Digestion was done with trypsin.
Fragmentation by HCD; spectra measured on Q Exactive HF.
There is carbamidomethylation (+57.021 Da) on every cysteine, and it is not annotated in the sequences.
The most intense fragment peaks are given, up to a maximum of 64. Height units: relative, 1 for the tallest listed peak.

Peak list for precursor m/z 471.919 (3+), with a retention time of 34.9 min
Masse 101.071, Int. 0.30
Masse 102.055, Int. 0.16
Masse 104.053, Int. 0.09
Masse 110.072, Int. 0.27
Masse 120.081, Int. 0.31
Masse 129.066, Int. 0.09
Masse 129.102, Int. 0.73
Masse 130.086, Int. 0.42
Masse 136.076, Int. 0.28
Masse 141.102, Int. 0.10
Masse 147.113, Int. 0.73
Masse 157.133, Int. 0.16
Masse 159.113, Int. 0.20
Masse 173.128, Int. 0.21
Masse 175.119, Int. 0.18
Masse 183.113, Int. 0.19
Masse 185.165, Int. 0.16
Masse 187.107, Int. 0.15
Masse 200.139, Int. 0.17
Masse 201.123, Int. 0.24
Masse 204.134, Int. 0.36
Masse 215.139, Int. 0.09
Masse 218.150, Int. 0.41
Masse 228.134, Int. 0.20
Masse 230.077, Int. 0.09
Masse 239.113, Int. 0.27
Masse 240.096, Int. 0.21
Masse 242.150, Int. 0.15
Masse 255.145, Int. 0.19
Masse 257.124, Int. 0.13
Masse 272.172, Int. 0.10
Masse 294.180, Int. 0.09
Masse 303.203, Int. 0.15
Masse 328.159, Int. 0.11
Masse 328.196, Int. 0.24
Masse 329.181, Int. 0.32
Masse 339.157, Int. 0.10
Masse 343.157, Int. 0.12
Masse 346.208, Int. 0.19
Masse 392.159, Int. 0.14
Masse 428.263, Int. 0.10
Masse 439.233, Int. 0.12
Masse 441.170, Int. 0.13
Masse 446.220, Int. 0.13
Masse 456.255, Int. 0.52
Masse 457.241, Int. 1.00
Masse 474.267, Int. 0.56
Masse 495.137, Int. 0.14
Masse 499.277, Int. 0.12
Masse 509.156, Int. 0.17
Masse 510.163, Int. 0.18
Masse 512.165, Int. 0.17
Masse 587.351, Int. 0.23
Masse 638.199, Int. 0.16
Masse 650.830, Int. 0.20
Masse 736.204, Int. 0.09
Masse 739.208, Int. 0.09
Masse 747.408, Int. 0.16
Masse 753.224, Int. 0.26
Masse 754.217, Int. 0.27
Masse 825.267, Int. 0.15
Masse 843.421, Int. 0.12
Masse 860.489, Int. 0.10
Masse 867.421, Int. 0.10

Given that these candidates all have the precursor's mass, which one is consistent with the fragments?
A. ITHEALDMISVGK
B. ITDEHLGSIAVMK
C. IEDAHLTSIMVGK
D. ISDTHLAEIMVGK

The answer is ISDTHLAEIMVGK, option D. Match counts for b and y ions: 5 for A, 3 for B, 5 for C and 9 for D.

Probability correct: 99%
Peak assignments:
ion	m/z
y1	147.11
y1-H2O	129.10
y1-NH3	130.09
y2	204.13
imm H	110.07
b2	201.12
a2	173.13
y12²⁺	650.83
b2-H2O	183.11
y7	747.41
imm E	102.06
y2-NH3	187.11
y3	303.20
int. SDTH	441.17
y9²⁺	499.28
y8	860.49
b8	867.42
imm M	104.05